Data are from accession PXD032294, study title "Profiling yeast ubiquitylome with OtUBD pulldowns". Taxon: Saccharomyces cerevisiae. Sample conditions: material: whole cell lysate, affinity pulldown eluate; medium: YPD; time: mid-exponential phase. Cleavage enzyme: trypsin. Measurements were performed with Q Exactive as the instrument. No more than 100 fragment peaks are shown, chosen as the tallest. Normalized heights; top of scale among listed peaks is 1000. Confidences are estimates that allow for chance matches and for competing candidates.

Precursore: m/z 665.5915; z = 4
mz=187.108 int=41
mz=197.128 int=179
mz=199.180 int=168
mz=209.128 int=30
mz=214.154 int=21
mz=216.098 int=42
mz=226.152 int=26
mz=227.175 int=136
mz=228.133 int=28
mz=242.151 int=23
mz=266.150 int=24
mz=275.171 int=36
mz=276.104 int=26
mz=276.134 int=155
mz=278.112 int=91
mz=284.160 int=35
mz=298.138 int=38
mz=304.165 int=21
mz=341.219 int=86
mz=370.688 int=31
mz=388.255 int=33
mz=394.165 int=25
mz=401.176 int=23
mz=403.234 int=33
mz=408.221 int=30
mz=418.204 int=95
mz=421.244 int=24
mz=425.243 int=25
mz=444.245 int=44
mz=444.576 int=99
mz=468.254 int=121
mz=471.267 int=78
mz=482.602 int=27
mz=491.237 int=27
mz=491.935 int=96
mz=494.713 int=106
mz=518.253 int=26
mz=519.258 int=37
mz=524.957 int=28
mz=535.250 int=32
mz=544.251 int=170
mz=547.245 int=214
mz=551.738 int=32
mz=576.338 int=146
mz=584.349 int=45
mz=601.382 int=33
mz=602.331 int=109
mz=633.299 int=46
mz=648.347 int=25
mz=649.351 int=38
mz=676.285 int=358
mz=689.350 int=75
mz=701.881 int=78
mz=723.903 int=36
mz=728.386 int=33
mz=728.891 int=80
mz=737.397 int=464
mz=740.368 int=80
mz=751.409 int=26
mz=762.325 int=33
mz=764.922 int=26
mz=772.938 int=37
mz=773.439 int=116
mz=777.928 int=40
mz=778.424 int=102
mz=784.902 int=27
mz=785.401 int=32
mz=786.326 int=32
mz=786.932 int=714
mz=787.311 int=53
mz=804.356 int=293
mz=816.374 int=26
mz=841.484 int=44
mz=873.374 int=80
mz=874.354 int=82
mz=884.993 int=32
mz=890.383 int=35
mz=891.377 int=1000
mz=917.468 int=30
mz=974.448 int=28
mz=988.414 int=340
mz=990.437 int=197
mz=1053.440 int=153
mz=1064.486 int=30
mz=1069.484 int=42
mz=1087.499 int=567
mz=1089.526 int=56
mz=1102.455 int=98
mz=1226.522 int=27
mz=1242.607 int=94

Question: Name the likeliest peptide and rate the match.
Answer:
1. RLSNLKEPQHQAAVPVSQEENER [99%]

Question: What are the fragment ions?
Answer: 187.11 internal VS; 197.13 internal VP; 216.10 internal SQ; 228.13 internal NL; 242.15 internal AAV; 266.15 internal PVS-H2O; 284.16 internal PVS; 304.17 y(2); 394.17 y(6)-NH3^2; 401.18 y(3)-NH3; 418.20 y(3); 421.24 b(7)^2; 444.58 b(11)^3; 468.25 b(12)^3; 471.27 b(4); 491.24 internal PQHQ; 491.94 b(13)^3; 524.96 b(14)^3; 535.25 y(9)-H2O^2; 544.25 y(9)^2; 547.25 y(4); 584.35 b(5); 602.33 b(10)^2; 676.29 y(5); 701.88 b(12)^2; 728.39 b(13)-H2O^2; 728.89 b(13)-NH3^2; 737.40 b(13)^2; 777.93 b(14)-H2O^2; 778.42 b(14)-NH3^2; 786.33 y(6)-H2O; 786.93 b(14)^2; 787.31 y(6)-NH3; 841.48 b(7); 873.37 y(7)-H2O; 874.35 y(7)-NH3; 884.99 b(16)^2; 891.38 y(7); 974.45 y(17)^2; 990.44 y(8); 1069.48 y(9)-H2O; 1087.50 y(9)

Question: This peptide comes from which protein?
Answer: Vacuolar transporter chaperone complex subunit 2 (VTC2, P43585), residues 581 to 603.

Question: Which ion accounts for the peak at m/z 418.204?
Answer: The peak at m/z 418.204 is y(3): the last 3 residues (NER), charge 1+.

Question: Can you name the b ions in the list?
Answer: b4, b5, b7, b10, b11, b12, b13, b14 and b16.

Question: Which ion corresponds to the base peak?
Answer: The peak at m/z 891.377 is assigned to y(7), which represents the last 7 residues (SQEENER), charge 1+.